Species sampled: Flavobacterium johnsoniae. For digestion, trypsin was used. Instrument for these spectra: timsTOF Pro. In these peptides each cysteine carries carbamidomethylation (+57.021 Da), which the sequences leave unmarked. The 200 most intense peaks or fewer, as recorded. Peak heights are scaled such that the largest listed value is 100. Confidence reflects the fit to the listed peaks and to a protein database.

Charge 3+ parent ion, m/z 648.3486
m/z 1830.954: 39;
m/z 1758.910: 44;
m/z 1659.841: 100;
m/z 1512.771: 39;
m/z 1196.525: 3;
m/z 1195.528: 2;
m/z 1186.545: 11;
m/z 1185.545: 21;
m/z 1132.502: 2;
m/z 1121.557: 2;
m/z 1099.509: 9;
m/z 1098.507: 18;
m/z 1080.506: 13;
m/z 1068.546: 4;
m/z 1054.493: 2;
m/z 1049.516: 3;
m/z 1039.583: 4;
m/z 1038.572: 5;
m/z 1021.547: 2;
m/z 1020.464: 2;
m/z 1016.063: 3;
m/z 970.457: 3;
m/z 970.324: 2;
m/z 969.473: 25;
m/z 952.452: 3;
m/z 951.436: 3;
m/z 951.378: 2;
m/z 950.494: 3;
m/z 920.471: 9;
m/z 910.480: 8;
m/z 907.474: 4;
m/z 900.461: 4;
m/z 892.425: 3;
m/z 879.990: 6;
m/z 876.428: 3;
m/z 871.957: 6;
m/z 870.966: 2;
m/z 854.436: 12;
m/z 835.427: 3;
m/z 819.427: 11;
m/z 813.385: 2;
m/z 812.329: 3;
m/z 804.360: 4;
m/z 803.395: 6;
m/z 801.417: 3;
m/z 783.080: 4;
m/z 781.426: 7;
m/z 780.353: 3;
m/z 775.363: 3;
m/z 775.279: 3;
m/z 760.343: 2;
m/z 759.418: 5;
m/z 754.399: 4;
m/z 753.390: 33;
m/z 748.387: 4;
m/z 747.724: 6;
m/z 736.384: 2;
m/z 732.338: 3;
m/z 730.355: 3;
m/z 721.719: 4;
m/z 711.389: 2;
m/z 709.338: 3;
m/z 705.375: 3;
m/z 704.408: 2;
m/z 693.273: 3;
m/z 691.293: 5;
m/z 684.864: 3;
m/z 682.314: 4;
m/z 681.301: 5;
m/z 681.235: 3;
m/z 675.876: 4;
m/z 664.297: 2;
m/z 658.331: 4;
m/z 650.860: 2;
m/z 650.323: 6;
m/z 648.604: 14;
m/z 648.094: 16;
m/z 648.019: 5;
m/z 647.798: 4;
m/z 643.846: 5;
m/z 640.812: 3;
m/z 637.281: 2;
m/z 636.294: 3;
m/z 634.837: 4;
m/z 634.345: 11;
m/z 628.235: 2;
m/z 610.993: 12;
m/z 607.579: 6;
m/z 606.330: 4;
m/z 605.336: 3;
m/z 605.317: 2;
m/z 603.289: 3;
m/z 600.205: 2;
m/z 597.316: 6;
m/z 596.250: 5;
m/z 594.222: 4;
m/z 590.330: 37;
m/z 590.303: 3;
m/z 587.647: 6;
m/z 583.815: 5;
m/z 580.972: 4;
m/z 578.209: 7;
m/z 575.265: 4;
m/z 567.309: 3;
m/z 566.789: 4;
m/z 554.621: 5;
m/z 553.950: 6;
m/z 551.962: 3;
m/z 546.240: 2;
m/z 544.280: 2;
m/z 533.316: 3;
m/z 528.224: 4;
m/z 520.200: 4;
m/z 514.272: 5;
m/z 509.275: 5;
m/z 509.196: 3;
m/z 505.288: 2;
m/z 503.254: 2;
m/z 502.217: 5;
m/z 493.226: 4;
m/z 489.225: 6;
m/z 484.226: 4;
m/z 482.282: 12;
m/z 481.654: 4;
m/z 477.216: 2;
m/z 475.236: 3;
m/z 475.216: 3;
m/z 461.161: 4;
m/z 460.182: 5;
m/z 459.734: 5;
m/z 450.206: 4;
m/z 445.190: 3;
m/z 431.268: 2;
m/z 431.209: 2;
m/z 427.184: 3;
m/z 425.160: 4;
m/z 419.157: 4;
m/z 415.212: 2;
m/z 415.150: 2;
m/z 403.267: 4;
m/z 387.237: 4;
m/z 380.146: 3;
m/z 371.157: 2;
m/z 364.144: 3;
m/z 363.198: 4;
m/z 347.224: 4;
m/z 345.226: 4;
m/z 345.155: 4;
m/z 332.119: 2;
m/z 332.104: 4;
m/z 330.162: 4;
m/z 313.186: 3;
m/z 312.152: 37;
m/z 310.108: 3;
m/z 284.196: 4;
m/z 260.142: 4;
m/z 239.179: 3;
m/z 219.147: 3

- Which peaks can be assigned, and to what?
  y3 +GLR at 345.226 | y4 +H at 482.282 | y5 +D at 597.316 | y7 +AL at 781.426 | y8 +E at 910.480 | y9 +K at 1038.572 | y10++ +Q at 583.815 | y11++ +T at 634.345 | y12++ +T at 684.864 | y14 +GS at 1512.771 | y15 +F at 1659.841 | y15+++ at 553.950 | y16 +V at 1758.910 | b3 +IAV at 284.196 | b4 +F at 431.268 | y9-NH3 at 1021.547 | y14-NH3++ at 748.387 | y16-H2O++ at 870.966 | b8-H2O at 759.418 | b16-H2O++ at 819.427 | a4 at 403.267 | y9 iso1 at 1039.583

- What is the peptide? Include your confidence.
  IAVFGSTTQKEALDHGLR
Assignment confidence: 0.99